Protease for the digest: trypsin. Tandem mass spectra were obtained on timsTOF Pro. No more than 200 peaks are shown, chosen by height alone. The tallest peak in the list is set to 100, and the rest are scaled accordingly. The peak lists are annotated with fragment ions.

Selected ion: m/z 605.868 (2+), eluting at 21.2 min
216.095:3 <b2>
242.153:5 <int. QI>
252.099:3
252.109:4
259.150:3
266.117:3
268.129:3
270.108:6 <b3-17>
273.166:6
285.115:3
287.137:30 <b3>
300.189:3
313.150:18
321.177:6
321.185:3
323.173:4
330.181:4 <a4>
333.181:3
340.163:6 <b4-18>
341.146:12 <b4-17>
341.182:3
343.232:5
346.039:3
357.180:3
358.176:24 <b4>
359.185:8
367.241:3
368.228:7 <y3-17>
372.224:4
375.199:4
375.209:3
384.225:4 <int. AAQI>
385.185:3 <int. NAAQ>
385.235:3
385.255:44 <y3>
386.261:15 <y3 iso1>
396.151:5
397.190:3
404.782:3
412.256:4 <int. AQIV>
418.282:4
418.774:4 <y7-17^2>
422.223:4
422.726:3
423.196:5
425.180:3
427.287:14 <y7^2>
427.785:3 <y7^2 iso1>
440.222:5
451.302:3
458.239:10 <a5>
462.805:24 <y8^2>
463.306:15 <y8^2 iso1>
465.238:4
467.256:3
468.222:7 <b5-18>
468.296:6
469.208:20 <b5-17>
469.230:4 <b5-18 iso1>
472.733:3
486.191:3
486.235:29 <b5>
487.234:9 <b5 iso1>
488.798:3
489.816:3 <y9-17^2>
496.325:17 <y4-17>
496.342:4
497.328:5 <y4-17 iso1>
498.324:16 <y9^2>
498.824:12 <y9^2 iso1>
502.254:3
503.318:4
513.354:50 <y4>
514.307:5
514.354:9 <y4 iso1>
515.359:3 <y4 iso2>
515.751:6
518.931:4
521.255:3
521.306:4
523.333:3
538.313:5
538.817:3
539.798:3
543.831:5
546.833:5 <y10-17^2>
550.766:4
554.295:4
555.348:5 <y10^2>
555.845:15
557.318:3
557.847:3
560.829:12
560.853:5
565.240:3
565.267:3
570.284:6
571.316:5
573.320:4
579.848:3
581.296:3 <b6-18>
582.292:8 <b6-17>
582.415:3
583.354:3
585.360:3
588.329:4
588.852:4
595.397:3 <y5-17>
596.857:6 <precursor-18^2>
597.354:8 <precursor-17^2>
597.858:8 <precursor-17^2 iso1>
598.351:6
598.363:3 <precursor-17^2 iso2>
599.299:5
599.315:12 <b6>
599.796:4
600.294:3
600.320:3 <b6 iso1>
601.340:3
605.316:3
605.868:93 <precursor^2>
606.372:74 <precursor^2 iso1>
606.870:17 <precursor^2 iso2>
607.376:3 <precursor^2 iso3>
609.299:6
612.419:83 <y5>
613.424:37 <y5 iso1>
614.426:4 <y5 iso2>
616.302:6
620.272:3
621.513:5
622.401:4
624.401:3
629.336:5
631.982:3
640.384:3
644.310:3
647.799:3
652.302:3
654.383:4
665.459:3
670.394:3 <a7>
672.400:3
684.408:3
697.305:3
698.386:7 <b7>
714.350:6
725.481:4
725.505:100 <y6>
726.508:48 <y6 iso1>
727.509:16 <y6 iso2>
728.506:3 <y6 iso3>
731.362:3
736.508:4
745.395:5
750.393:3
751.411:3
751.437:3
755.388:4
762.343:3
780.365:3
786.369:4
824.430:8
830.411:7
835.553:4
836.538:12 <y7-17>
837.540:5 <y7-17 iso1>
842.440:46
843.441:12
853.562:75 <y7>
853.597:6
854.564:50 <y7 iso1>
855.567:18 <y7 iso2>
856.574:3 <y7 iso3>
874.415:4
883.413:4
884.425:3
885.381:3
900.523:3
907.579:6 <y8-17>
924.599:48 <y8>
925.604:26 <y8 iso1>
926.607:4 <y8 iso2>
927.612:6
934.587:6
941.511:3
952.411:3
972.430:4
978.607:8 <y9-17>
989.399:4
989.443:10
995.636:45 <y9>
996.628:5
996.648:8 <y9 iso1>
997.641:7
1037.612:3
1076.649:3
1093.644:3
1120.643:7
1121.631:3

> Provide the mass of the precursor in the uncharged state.
A neutral mass of 1209.721 Da follows from (m/z − 1.00728) × 2.

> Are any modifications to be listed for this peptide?
No reportable modification.

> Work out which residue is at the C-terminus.
Arginine, written R.

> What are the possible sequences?
TNAAQIVKPIR
ID confidence: 99%

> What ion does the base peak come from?
The peak at m/z 725.505 belongs to y6, i.e. the last 6 residues (IVKPIR), charge 1+.